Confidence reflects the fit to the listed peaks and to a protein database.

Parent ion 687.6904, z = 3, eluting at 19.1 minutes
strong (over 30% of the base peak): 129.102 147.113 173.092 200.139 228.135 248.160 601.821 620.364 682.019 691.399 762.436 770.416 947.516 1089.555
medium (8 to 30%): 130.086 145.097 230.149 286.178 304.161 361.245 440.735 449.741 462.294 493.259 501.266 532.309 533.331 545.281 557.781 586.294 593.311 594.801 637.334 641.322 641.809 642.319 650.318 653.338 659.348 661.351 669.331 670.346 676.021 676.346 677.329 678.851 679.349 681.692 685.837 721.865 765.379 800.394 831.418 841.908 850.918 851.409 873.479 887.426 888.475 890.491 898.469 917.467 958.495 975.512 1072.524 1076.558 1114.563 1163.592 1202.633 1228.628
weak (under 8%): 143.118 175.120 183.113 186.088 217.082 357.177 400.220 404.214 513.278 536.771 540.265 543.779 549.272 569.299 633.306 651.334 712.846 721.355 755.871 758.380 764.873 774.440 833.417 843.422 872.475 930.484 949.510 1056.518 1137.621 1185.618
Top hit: NIEREKQSEGQAASATITK
Chance of being right: 0.99
Runners-up: none
Elemental formula: C84H145N27O33 | Calculated monoisotopic mass: 2060.0498 Da | Precursor mass error: -0.2 ppm | Explained intensity: 65% | Bonds covered: 17 of 18 | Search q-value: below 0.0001 | Source protein: B30.2/SPRY domain-containing protein (si:ch211-14a17.10, A0A8P4GA14) | Location: 938-956 | Measured neutral mass: 2060.049 Da | Order not fixed by the main ion series: N1-I2
Explained peaks: 129.102: y1-H2O+; 130.086: y1-NH3+; 145.097: AT-CO internal; 147.113: y1+; 173.092: AT internal; 186.088: GQ internal; 200.139: a2+; 217.082: SE internal; 228.135: b2+; 230.149: y2-H2O+; 248.160: y2+; 286.178: ATI internal; 357.177: b3+; 361.245: y3+; 440.735: b7-H2O++; 449.741: b7++; 462.294: y4+; 493.259: b8++; 513.278: b4+; 533.331: y5+; 557.781: b9++; 586.294: b10++; 620.364: y6+; 641.809: b11-NH3++; 642.319: b5+; 650.318: b11++; 677.329: b12-NH3++; 681.692: precursor-H2O+++; 682.019: precursor-NH3+++; 685.837: b12++; 691.399: y7+; 712.846: b13-NH3++; 721.355: b13++; 755.871: b14-H2O++; 762.436: y8+; 764.873: b14++; 765.379: b14++ 13C; 770.416: b6+; 800.394: b15++; 841.908: b16-H2O++; 850.918: b16++; 890.491: y9+; 898.469: b7+; 917.467: y17++; 930.484: y10-NH3+; 947.516: y10+; 1076.558: y11+; 1163.592: y12+

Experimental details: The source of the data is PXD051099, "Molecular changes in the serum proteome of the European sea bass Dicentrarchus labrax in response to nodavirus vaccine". The sample under study is from Dicentrarchus labrax. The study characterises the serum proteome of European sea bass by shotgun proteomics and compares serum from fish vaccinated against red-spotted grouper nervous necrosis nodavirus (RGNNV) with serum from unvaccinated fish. Conditions of this sample: material: blood serum. The protease here was trypsin. What were the spectra measured on? Orbitrap Exploris 480.